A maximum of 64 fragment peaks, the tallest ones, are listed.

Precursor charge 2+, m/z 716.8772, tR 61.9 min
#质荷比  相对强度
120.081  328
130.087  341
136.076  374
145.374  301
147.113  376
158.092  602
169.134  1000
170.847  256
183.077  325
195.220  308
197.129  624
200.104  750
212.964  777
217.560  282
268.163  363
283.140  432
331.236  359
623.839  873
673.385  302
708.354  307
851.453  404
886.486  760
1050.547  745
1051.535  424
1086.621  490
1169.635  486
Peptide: AQM[Oxidation]SLNVLNDLAK
Confidence: 99%
Formula: C60H105N17O21S
Cleavages seen: 6 of 12
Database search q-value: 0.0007
Protein's organism: Bos taurus
Residues whose order the peaks leave open: A1-Q2, S4-L5, N6-V7, L8-D10, L11-A12
Peak annotations: 147.11: y1; 331.24: y3; 673.39: y6; 886.49: y8; 1086.62: y10; 200.10: b2; 130.09: y1-NH3; 183.08: b2-NH3; 283.14: b3-CH4SO; 708.35: prec-NH3++

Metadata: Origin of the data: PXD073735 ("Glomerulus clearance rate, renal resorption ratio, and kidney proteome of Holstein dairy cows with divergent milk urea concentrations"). The material is from Bos taurus. Digested with trypsin. Data were collected on Q Exactive HF.